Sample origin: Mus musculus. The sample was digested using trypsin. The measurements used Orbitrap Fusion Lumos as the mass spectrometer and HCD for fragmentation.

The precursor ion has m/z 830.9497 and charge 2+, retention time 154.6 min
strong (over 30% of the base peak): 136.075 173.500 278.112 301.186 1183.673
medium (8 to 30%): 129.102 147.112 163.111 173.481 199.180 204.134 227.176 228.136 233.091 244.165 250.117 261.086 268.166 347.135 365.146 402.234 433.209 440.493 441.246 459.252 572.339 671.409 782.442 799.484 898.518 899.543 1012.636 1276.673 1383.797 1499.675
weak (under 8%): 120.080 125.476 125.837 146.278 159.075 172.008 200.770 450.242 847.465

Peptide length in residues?
Its length is 16 residues.

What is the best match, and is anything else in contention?
YNSLGDLVQVLGTPGK
Match probability: 0.99

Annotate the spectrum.
129.102 is y1-H2O, 136.075 is immonium Y, 147.112 is y1, 159.075 is internal GT, 204.134 is y2, 250.117 is a2, 261.086 is b2-NH3, 278.112 is b2, 301.186 is y3, 347.135 is b3-H2O, 365.146 is b3, 402.234 is y4, 441.246 is y5-H2O, 459.252 is y5, 572.339 is y6, 671.409 is y7, 782.442 is y8-NH3, 1183.673 is y12, 1383.797 is y14

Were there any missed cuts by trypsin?
None.